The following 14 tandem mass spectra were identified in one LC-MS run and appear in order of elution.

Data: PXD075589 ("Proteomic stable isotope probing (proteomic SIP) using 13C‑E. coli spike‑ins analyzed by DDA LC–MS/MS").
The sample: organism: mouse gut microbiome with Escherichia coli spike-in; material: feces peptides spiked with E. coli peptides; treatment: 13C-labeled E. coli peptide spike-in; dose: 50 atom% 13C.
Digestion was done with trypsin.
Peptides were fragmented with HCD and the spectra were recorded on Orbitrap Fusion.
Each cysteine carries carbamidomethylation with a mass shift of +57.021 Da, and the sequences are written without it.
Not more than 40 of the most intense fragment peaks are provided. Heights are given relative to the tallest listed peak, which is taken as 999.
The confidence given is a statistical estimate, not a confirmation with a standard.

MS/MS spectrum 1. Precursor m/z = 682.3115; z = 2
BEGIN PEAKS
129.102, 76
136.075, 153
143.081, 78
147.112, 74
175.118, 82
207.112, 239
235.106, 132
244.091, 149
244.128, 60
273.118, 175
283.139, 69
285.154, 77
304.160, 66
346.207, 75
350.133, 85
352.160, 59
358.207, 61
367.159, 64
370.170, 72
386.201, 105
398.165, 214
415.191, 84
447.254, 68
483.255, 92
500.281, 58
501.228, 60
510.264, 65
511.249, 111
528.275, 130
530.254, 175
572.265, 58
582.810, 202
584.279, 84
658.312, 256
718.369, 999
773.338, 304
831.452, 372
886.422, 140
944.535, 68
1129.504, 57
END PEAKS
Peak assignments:
mz,ion
175.118,y1 +R
304.160,y2 +E
530.254,y4 +PE
658.312,y6 +GA
773.338,y7 +D
886.422,y8 +I
1129.504,y10 +DQ
235.106,b2 +AY
350.133,b3 +D
415.191,y3-H2O
207.112,a2
244.091,internal-DGA
136.075,immonium Y
Best match: AYDQIDGAPEER
Estimated confidence: firm, 99%
Elemental formula: C57H86N16O23
Backbone bonds with an ion: 8 of 11

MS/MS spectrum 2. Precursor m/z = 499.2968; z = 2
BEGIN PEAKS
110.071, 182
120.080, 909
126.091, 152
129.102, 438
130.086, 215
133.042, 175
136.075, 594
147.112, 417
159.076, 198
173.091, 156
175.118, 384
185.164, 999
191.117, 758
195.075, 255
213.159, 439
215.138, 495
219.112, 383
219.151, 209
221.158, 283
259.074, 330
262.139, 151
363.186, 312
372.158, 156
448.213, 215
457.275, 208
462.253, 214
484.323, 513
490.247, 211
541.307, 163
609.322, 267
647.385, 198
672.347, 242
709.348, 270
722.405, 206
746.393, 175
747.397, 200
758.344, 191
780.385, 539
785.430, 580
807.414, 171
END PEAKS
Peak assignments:
mz,ion
147.112,y1 +K
541.307,y5
672.347,y6 +M
785.430,y7 +L
213.159,b2 +VI
129.102,y1-H2O
130.086,y1-NH3
185.164,a2
110.071,immonium H
Best match: VILMSHLGK
Estimated confidence: firm, 99%
Elemental formula: C45H80N12O11S
Backbone bonds with an ion: 4 of 8

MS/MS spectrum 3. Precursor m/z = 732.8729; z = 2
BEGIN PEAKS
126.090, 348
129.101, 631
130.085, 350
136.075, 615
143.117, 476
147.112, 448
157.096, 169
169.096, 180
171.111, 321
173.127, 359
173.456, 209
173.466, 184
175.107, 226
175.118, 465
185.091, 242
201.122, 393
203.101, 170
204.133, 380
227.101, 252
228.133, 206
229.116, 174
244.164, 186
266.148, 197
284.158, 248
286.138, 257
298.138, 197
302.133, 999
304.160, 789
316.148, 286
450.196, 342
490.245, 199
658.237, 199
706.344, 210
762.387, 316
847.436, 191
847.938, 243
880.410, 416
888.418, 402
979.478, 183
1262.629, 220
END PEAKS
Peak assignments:
mz,ion
175.118,y1 +R
304.160,y2 +E
880.410,y7
979.478,y8 +V
490.245,y8 2+
1262.629,y11 +PSV
203.101,b2 +TT
185.091,b2-H2O
175.107,a2
266.148,internal-PSV-H2O
284.158,internal-PSV
286.138,internal-TPS
Best match: TTPSVVAFKDDER
Estimated confidence: good, 90%
Elemental formula: C63H101N17O23
Backbone bonds with an ion: 5 of 12

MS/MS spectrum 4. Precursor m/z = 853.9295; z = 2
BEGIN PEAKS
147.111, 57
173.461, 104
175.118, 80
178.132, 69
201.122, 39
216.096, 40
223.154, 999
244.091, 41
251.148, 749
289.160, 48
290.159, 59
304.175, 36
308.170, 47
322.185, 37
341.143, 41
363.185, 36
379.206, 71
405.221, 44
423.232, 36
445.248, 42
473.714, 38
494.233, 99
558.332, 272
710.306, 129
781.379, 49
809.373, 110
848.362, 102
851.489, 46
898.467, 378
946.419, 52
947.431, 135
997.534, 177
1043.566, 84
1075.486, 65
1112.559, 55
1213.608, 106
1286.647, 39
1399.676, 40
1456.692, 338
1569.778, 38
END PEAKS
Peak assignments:
mz,ion
175.118,y1 +R
289.160,y3 +GG
445.248,y5 +GV
558.332,y6 +I
898.467,y10
997.534,y11 +V
1112.559,y12 +D
1213.608,y13 +T
1399.676,y15 +AD
1456.692,y16 +G
1569.778,y17 +L
251.148,b2 +HL
308.170,b3 +G
379.206,b4 +A
494.233,b5 +D
710.306,b7 +TD
809.373,b8 +V
290.159,b3-H2O
223.154,a2
781.379,a8
244.091,internal-GAD
341.143,internal-PAGD
Best match: HLGADTDVPAGDIGVGGR
Estimated confidence: firm, 99%
Elemental formula: C71H115N23O26
Backbone bonds with an ion: 12 of 17

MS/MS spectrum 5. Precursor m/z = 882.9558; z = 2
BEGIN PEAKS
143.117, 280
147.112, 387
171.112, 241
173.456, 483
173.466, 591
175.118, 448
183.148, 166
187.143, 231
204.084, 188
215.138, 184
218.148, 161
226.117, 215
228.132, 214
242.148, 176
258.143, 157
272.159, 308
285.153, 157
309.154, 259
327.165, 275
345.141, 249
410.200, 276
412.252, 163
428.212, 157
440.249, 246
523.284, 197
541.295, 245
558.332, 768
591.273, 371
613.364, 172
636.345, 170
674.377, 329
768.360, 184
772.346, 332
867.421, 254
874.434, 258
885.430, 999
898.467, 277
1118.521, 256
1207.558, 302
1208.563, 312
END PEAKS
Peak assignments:
mz,ion
175.118,y1 +R
558.332,y6
898.467,y10
228.132,b2 +NL
285.153,b3 +G
768.360,b7
867.421,b8 +V
1207.558,b12
874.434,parent-NH3 2+
226.117,internal-PAG
1208.563,b12 isotope
Best match: NLGPDRDVPAGDIGVGGR
Estimated confidence: good, 90%
Elemental formula: C73H121N25O26
Backbone bonds with an ion: 6 of 17

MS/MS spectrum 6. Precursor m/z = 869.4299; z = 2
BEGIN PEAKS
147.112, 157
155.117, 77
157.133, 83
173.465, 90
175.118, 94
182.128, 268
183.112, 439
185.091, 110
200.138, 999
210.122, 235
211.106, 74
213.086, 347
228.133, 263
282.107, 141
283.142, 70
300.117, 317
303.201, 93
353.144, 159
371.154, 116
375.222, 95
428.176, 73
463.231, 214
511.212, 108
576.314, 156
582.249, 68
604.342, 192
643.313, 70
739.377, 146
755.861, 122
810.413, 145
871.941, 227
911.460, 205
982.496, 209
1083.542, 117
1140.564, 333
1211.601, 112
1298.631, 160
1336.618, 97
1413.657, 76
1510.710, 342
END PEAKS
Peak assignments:
mz,ion
147.112,y1 +K
303.201,y3 +GV
463.231,y4 +C
576.314,y5 +L
739.377,y6 +Y
810.413,y7 +A
911.460,y8 +T
982.496,y9 +A
1083.542,y10 +T
1140.564,y11 +G
1211.601,y12 +A
1298.631,y13 +S
1413.657,y14 +D
1510.710,y15 +P
755.861,y15 2+
228.133,b2 +QV
210.122,b2-H2O
211.106,b2-NH3
200.138,a2
185.091,internal-PD-CO
213.086,internal-PD
282.107,internal-PDS-H2O
300.117,internal-PDS
371.154,internal-PDSA
428.176,internal-PDSAG
Best match: QVPDSAGTATAYLCGVK
Estimated confidence: firm, 99%
Elemental formula: C74H120N20O26S
Backbone bonds with an ion: 14 of 16

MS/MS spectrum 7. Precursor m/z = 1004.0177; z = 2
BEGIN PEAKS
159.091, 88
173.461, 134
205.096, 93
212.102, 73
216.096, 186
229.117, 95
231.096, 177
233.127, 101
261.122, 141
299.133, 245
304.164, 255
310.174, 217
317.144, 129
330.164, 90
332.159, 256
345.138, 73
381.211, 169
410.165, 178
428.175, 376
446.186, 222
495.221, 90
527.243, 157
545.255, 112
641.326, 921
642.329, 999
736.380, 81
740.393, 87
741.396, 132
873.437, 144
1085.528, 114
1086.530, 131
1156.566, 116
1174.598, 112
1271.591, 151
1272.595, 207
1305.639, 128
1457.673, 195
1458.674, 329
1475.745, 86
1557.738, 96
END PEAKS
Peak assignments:
mz,ion
736.380,y7
873.437,y8 +H
1174.598,y11 +TTV
1305.639,y12 +M
1475.745,y14 +GL
205.096,b2 +FG
304.164,b3 +V
Best match: FGVVEGLMTTVHSTTATQK
Estimated confidence: good, 90%
Elemental formula: C87H143N23O29S
Backbone bonds with an ion: 7 of 18

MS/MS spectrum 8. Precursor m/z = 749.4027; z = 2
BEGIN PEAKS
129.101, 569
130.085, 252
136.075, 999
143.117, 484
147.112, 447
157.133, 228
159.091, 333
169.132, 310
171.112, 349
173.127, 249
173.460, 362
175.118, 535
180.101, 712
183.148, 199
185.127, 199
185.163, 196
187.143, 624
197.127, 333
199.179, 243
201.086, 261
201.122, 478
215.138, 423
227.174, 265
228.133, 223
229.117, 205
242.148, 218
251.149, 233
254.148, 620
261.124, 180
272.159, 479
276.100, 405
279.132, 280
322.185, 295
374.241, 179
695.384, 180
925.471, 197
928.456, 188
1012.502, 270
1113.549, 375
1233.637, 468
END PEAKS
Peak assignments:
mz,ion
147.112,y1 +K
925.471,y8
1012.502,y9 +S
1113.549,y10 +T
171.112,b2 +GI
272.159,b3 +T
129.101,y1-H2O
130.085,y1-NH3
254.148,b3-H2O
143.117,a2
159.091,immonium W
Best match: GITITSAATTTFWK
Estimated confidence: good, 90%
Elemental formula: C69H108N16O21
Backbone bonds with an ion: 6 of 13

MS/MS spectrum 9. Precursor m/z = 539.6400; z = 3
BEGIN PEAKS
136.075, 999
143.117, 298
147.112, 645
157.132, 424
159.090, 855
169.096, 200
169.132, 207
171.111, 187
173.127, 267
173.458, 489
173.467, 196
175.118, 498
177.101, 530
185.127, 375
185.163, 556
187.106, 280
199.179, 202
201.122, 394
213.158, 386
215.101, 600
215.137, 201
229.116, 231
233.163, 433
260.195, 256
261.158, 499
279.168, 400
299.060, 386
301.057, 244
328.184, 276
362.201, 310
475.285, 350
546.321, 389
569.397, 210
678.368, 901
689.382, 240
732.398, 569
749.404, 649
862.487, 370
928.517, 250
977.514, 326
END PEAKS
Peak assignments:
mz,ion
147.112,y1 +K
362.201,y4 +GTG
475.285,y5 +I
546.321,y6 +A
732.398,y7 +W
928.517,y9 +PV
213.158,b2 +IV
689.382,b6
187.106,y2-NH3
185.163,a2
136.075,immonium Y
159.090,immonium W
Best match: IVLAYEPVWAIGTGK
Estimated confidence: firm, 99%
Elemental formula: C78H121N17O20
Backbone bonds with an ion: 7 of 14

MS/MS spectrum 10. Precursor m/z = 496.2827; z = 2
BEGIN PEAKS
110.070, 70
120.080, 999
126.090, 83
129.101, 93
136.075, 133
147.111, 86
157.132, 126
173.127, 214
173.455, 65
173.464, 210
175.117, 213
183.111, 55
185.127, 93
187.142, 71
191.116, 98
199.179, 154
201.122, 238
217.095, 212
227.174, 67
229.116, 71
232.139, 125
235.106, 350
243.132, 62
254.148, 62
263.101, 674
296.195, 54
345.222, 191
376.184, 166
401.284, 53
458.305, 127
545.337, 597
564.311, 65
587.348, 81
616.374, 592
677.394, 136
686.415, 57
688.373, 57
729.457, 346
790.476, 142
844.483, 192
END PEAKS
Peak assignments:
mz,ion
175.117,y1 +R
232.139,y2 +G
345.222,y3 +L
458.305,y4 +I
545.337,y5 +S
616.374,y6 +A
729.457,y7 +L
844.483,y8 +D
263.101,b2 +FD
376.184,b3 +L
235.106,a2
157.132,internal-LA-CO
173.127,internal-SI-CO
183.111,internal-SI-H2O
185.127,internal-LA
199.179,internal-IL-CO
201.122,internal-SI
227.174,internal-IL
229.116,internal-DL
120.080,immonium F
Best match: FDLASILGR
Estimated confidence: firm, 99%
Elemental formula: C45H74N12O13
Backbone bonds with an ion: 8 of 8

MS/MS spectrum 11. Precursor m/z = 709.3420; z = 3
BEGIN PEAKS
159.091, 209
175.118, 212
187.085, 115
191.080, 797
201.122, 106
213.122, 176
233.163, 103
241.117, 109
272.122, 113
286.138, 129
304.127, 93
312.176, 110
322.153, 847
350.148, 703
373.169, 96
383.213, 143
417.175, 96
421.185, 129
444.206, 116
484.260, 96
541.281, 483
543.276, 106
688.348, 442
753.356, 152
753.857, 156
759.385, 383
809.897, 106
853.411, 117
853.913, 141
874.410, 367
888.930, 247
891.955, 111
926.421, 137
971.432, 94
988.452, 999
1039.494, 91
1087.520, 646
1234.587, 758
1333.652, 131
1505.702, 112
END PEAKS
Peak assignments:
mz,ion
175.118,y1 +R
312.176,y2 +H
383.213,y3 +A
484.260,y4 +T
541.281,y5 +G
688.348,y6 +F
759.385,y7 +A
874.410,y8 +D
988.452,y9 +N
1087.520,y10 +V
1234.587,y11 +F
1333.652,y12 +V
1505.702,y14 +GD
753.356,y14 2+
809.897,y15 2+ +L
853.411,y16 2+ +S
888.930,y17 2+ +A
350.148,b2 +YW
421.185,b3 +A
971.432,y9-NH3
322.153,a2
201.122,internal-SL
272.122,internal-GDV
286.138,internal-LGD
373.169,internal-SLGD
159.091,immonium W
753.857,y14 2+ isotope
853.913,y16 2+ isotope
Best match: YWASLGDVFVNDAFGTAHR
Estimated confidence: firm, 99%
Elemental formula: C98H136N26O28
Backbone bonds with an ion: 16 of 18

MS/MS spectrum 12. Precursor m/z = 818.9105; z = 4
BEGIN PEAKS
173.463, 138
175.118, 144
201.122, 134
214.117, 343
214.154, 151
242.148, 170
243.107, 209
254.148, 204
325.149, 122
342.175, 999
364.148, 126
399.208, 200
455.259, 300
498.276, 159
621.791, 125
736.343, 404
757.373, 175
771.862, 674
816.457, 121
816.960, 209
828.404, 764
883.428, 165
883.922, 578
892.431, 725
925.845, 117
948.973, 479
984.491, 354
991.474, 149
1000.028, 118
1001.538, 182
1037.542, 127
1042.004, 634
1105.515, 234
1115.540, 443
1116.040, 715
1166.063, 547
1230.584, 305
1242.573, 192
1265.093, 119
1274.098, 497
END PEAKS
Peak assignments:
mz,ion
175.118,y1 +R
399.208,y3 +SH
498.276,y4 +V
757.373,y6 +CV
828.404,y7 +A
991.474,y8 +Y
1105.515,y9 +N
1242.573,y10 +H
621.791,y10 2+
736.343,y12 2+ +TQ
771.862,y13 2+ +A
892.431,y15 2+ +QL
948.973,y16 2+ +I
984.491,y17 2+ +A
1042.004,y18 2+ +D
1115.540,y19 2+ +F
1166.063,y20 2+ +T
1230.584,y21 2+ +E
1274.098,y22 2+ +S
214.117,b2 +VN
342.175,b3 +Q
455.259,b4 +I
883.428,y15-H2O 2+
883.922,y15-NH3 2+
1265.093,y22-H2O 2+
325.149,b3-NH3
201.122,internal-LS
214.154,internal-QI-CO
242.148,internal-QI
243.107,internal-NQ
364.148,internal-TFD
1116.040,y19 2+ isotope
Best match: VNQIGTLSETFDAIQLATQHNYACVVSHR
Estimated confidence: firm, 99%
Elemental formula: C141H222N42O46S
Backbone bonds with an ion: 21 of 28

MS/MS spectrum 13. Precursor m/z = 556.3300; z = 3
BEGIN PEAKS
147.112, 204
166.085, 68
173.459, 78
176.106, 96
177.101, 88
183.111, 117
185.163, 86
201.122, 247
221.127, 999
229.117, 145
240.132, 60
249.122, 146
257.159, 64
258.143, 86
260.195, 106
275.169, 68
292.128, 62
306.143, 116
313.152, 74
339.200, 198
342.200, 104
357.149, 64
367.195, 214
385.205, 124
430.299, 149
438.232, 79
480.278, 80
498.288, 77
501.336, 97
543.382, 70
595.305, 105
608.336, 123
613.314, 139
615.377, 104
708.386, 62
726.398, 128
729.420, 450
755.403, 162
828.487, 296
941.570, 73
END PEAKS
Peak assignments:
mz,ion
147.112,y1 +K
260.195,y2 +I
430.299,y4 +GI
501.336,y5 +A
615.377,y6 +N
729.420,y7 +N
828.487,y8 +V
941.570,y9 +L
229.117,b2 +EV
385.205,b4 +GV
498.288,b5 +I
613.314,b6 +D
726.398,b7 +I
367.195,b4-H2O
480.278,b5-H2O
595.305,b6-H2O
708.386,b7-H2O
201.122,a2
258.143,a3
342.200,internal-IDI
357.149,internal-NNAG
Best match: EVGVIDILVNNAGIIK
Estimated confidence: firm, 99%
Elemental formula: C75H131N19O23
Backbone bonds with an ion: 12 of 15

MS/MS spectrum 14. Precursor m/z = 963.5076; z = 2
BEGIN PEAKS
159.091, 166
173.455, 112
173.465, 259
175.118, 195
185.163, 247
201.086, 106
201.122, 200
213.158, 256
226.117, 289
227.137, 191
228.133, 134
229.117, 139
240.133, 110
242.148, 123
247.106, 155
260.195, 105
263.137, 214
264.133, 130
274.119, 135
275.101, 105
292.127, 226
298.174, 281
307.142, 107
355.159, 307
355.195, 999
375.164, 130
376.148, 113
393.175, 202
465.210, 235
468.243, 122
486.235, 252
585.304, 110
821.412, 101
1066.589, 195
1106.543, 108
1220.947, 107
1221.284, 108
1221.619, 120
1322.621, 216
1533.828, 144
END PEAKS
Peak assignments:
mz,ion
260.195,y2 +LK
1066.589,y9
1533.828,y13
292.127,b2 +QY
393.175,b3 +T
274.119,b2-H2O
275.101,b2-NH3
375.164,b3-H2O
376.148,b3-NH3
264.133,a2
Best match: QYTPQEISAMILQYLK
Estimated confidence: good, 90%
Elemental formula: C88H140N20O26S
Backbone bonds with an ion: 4 of 15